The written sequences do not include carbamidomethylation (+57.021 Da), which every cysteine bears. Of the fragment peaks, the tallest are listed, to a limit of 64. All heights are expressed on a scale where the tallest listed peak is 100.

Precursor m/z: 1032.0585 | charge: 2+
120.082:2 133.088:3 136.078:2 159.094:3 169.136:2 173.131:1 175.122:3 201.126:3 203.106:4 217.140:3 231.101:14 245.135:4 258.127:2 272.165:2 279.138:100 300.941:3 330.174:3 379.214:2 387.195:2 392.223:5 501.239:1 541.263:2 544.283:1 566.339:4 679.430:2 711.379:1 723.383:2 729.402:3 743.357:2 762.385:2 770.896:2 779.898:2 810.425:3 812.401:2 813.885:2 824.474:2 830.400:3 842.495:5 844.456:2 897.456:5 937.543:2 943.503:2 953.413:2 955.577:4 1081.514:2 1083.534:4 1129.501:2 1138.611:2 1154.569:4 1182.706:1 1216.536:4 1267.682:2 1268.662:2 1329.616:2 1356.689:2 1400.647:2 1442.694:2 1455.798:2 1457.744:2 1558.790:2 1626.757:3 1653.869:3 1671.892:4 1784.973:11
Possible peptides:
#1 TEVGSENILYLHTTLIPY (confident, 99%)
Molecular formula: C95H147N21O30
Bonds covered: 11 of 17
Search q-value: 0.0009
Taxon: Brochothrix thermosphacta
Observed mass: 2062.102 Da
Cleavage: one end was not made by the enzyme
Order taken from the database: T1-E2, S5-I8, Y10-L11, P17-Y18
Explained peaks: y2+ = 279.138 | y3+ = 392.223 | y7+ = 844.456 | b2+ = 231.101 | b3+ = 330.174 | b4+ = 387.195 | b8+ = 830.400 | b9+ = 943.503 | b12+ = 1356.689 | b13+ = 1457.744 | b14+ = 1558.790 | b14++ = 779.898 | b15+ = 1671.892 | b16+ = 1784.973 | b8-H2O+ = 812.401 | b14-H2O++ = 770.896 | b15-H2O+ = 1653.869 | a2+ = 203.106 | immonium Y = 136.078

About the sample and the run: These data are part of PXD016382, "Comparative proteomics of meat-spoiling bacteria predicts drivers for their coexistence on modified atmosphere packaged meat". Cleaved with trypsin. Spectra were acquired by HCD fragmentation; the instrument was Q Exactive HF-X.